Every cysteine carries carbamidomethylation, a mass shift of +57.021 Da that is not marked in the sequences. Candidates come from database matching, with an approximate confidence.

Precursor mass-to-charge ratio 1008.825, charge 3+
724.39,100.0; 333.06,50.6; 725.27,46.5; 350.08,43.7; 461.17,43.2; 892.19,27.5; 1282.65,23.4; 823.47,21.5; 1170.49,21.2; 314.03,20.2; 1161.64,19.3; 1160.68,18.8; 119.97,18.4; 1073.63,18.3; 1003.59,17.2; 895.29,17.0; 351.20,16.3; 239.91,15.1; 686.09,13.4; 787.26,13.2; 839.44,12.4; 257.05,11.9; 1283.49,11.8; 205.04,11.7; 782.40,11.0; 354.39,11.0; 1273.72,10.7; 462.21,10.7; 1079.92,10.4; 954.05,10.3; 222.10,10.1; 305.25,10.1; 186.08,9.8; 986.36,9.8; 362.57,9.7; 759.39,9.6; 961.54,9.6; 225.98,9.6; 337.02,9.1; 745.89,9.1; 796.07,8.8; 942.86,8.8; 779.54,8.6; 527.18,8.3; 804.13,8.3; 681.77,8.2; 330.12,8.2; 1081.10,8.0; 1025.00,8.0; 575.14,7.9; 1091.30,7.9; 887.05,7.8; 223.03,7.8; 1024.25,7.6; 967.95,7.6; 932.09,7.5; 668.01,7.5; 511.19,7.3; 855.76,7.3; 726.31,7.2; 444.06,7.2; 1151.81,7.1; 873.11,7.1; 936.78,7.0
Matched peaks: 119.97 = F immonium, 205.04 = b2, 333.06 = b3, 444.06 = b4-NH3, 461.17 = b4, 462.21 = b4 M+1, 724.39 = y6, 725.27 = y6 M+1, 745.89 = y13++, 759.39 = b13-H2O++, 796.07 = y14++, 823.47 = y7, 839.44 = y15++, 855.76 = y22+++, 1025.00 = y18++, 1073.63 = y9, 1091.30 = b9, 1160.68 = y10, 1170.49 = y20++, 1273.72 = y22-H2O++, 1282.65 = y22++
Suggested sequence: FGQQPQYQNQQSTQNSSSYVPNRPIK [99%]
PTMs: none; Elemental formula: C130H198N40O44; Theoretical neutral mass: 3023.4486 Da; Protein's organism: Drosophila melanogaster; Precursor neutral mass: 3023.453 Da

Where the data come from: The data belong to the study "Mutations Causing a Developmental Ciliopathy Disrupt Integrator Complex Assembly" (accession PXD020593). The study's record names Drosophila melanogaster and Homo sapiens. Sample details: strain: S2. The proteins were cleaved with trypsin. Tandem mass spectra were obtained on Orbitrap Fusion. Expect fragment mass errors of up to 0.5 m/z.